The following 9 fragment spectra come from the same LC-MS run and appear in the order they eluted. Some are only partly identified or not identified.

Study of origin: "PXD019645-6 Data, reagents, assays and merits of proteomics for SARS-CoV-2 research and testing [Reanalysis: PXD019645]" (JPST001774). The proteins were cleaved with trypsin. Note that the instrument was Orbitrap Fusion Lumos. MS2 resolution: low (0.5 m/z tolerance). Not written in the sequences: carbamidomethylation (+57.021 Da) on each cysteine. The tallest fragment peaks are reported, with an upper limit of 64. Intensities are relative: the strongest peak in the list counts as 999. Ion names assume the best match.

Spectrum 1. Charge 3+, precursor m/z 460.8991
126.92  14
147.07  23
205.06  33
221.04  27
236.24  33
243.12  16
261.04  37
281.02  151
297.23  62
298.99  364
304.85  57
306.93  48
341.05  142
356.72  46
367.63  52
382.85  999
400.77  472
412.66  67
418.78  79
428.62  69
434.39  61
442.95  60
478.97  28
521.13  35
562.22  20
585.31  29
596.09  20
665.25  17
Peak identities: y1 (147.07); y5 (521.13); y5²⁺ (261.04)
Suggested sequence: GHRMQHLSEGTK
P(correct): 0.25
Could also be: TGIESQPFLNM[Oxidation]K [0.20]
Measured neutral mass: 1379.675 Da

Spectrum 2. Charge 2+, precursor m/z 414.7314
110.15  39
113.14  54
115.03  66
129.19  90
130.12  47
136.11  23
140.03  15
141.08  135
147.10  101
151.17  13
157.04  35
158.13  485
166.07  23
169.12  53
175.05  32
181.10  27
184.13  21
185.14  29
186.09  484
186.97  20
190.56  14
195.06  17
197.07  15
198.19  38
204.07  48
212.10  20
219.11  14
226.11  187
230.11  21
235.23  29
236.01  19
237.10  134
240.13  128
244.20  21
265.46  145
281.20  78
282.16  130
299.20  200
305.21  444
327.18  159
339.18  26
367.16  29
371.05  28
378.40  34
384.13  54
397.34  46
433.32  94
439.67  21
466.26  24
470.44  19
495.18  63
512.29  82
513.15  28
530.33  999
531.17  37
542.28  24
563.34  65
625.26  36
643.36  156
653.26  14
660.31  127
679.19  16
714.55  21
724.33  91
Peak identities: y1 (147.10); y2 (204.07); y3 (305.21); y4 (433.32); y5 (530.33); y6 (643.36); y7 (714.55); b2 (186.09); b3 (299.20); b6 (625.26); y1-H2O (129.19); y5-H2O (512.29); b2-NH3 (169.12); b3-H2O (281.20); b3-NH3 (282.16); a2 (158.13); y5-H2O M+1 (513.15); y5 M+1 (531.17)
Suggested sequence: NAIPQTGK
P(correct): 0.98
Could also be: n/a
Precursor error: -2.3 ppm
Explained intensity: 62%
Measured neutral mass: 827.448 Da
Order not shown by the fragments: none

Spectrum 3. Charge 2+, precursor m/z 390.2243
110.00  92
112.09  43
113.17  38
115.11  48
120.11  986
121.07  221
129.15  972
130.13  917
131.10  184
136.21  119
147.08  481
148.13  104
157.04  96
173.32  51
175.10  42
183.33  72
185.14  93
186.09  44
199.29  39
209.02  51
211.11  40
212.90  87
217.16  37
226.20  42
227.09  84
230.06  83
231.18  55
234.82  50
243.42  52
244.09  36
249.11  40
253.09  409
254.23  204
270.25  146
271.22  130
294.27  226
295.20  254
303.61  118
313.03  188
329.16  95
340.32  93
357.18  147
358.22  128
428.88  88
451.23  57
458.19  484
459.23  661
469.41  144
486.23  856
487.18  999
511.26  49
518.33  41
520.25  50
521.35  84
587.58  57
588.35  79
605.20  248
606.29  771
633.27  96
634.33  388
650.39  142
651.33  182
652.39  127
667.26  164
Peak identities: y1 (147.08); y2 (294.27); y6 (651.33); b2 (230.06); b5 (486.23); b6 (633.27); y1-H2O (129.15); b3-H2O (340.32); imm F (120.11)
Suggested sequence: KTQAGFK
P(correct): 0.70
Could also be: n/a
Measured neutral mass: 778.434 Da

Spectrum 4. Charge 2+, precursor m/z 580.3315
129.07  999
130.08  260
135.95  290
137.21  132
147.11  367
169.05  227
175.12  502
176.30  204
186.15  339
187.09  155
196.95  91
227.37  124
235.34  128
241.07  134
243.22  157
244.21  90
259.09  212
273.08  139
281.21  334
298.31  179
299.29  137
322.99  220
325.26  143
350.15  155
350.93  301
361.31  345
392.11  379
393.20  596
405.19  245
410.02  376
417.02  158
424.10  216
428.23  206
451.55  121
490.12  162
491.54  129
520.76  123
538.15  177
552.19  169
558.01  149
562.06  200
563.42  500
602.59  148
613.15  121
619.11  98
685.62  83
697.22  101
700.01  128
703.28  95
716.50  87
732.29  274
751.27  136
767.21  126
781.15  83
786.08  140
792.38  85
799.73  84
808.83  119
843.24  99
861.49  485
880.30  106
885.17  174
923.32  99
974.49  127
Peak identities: y1 (147.11); y3 (361.31); y6 (732.29); y7 (861.49); y8 (974.49); b2 (186.15); b4 (428.23); y1-H2O (129.07); y2-NH3 (243.22); b2-NH3 (169.05); b3-H2O (281.21)
Suggested sequence: GKIELEETIK
P(correct): 0.99
Could also be: n/a
Precursor error: -1.0 ppm
Explained intensity: 29%
Measured neutral mass: 1158.648 Da
Order not shown by the fragments: G1-K2, L5-E7, T8-I9

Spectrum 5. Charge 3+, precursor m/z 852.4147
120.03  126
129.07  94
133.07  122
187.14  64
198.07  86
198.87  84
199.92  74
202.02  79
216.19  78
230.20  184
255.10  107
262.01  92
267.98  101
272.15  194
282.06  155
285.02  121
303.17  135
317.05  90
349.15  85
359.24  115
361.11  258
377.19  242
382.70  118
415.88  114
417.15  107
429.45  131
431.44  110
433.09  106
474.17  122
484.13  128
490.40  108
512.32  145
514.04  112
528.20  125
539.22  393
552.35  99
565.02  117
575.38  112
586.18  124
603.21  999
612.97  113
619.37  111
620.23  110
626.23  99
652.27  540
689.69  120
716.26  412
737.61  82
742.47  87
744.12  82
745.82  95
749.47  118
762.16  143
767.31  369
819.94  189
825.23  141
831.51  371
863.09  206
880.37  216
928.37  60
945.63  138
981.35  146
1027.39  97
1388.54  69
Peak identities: y2 (272.15); y3 (359.24); y5 (603.21); y6 (716.26); y7 (831.51); b2 (230.20); b3 (377.19); b4 (490.40); b6 (749.47); b8²⁺ (474.17); b10²⁺ (575.38); b15²⁺ (863.09); y2-NH3 (255.10); y5-NH3 (586.18); y12-H2O (1388.54); a2 (202.02); a3 (349.15); imm F (120.03)
Suggested sequence: TKFICVTPTTCSNTIDLPM[Oxidation]SPR
P(correct): 0.99
Could also be: n/a
Precursor error: -0.3 ppm
Explained intensity: 37%
Measured neutral mass: 2554.222 Da
Order not shown by the fragments: T1-K2, C5-V6, T7-P8, C11-I15, P18-M19, P21-R22

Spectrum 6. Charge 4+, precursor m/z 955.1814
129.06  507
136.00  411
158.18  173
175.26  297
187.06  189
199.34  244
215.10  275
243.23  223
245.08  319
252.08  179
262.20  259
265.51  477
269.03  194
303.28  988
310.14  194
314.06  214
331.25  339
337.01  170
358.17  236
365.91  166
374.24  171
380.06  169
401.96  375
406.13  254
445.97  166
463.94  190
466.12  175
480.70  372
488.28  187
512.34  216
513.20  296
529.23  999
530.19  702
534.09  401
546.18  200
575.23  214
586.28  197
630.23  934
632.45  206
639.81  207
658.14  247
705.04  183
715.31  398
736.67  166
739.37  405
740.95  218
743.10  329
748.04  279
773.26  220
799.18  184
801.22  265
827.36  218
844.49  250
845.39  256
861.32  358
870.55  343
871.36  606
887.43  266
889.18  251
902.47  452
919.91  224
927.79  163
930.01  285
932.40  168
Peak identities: y1 (175.26); y2 (303.28); y4 (529.23); y5 (630.23); y6 (743.10); y7 (844.49); b3 (374.24); b4²⁺ (245.08); b15²⁺ (870.55); y7-NH3 (827.36); b7-H2O (801.22); imm Y (136.00)
Suggested sequence: MKNDESNKENSSEMDYLENATVIDESTLTPEQR
P(correct): 0.90
Could also be: n/a
Precursor error: +0.6 ppm
Explained intensity: 28%
Measured neutral mass: 3816.696 Da
Order not shown by the fragments: M1-N3, E5-D15, Y16-S26, P30-E31

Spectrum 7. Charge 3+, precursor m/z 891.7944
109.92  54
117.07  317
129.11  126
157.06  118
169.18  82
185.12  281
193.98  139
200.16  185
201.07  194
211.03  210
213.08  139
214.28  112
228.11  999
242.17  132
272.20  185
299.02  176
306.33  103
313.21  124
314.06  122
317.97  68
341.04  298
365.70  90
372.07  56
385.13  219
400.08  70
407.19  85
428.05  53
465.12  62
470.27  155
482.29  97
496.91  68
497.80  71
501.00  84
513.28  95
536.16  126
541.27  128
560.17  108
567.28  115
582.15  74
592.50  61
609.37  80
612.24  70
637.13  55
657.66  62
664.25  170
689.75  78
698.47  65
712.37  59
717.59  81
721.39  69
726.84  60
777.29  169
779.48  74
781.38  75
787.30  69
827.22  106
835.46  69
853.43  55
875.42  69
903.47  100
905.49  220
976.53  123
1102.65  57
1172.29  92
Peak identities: y2 (306.33); y3 (407.19); y4 (536.16); y5 (664.25); y6 (777.29); y7 (905.49); y8 (976.53); b2 (228.11); b3 (341.04); b5 (541.27); b6 (612.24); y1-H2O (157.06); b2-NH3 (211.03); a2 (200.16); a3 (313.21); a5 (513.28)
Suggested sequence: VQIAEAINLQDKNLM[Oxidation]AQLQETMR
P(correct): 0.98
Could also be: n/a
Precursor error: -0.4 ppm
Explained intensity: 40%
Measured neutral mass: 2672.361 Da
Order not shown by the fragments: V1-Q2, A4-E5, I7-M15, M22-R23

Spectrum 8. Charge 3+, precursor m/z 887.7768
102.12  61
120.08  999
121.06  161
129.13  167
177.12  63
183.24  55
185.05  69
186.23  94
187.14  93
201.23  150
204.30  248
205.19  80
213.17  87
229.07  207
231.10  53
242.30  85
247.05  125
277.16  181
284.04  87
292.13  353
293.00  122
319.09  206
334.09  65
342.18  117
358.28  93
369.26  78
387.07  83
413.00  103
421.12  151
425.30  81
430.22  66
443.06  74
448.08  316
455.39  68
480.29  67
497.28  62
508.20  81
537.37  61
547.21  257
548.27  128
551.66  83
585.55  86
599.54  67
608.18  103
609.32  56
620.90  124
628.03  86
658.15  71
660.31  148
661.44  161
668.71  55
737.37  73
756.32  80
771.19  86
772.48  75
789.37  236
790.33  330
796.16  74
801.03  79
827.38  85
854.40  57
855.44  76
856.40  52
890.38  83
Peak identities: none made
Suggested sequence: none found
Measured neutral mass: 2660.309 Da

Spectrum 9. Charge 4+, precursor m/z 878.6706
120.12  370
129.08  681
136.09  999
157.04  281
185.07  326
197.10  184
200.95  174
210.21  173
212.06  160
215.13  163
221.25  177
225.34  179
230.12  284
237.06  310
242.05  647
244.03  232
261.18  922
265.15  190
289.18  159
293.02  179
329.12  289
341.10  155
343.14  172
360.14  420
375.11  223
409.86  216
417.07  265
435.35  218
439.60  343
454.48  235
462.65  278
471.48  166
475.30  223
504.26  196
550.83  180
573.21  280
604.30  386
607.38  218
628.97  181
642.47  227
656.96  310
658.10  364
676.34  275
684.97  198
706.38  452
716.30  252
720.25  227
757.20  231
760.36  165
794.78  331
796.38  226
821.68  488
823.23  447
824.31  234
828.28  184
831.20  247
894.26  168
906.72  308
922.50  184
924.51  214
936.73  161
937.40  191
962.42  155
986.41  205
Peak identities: y2 (261.18); y3 (360.14); y4 (475.30); y5 (604.30); y8 (962.42); y11²⁺ (684.97); b6 (676.34); b8 (924.51); b8²⁺ (462.65); b15²⁺ (821.68); y1-H2O (129.08); imm F (120.12); imm Y (136.09)
Suggested sequence: KMSSELFTLTYGALVTQLCKDYENDEDVNK
P(correct): 0.90
Could also be: n/a
Precursor error: -0.0 ppm
Explained intensity: 31%
Measured neutral mass: 3510.653 Da
Order not shown by the fragments: K1-L6, F7-T8, L9-V15, T16-C19, K20-Y22, E23-D25, N29-K30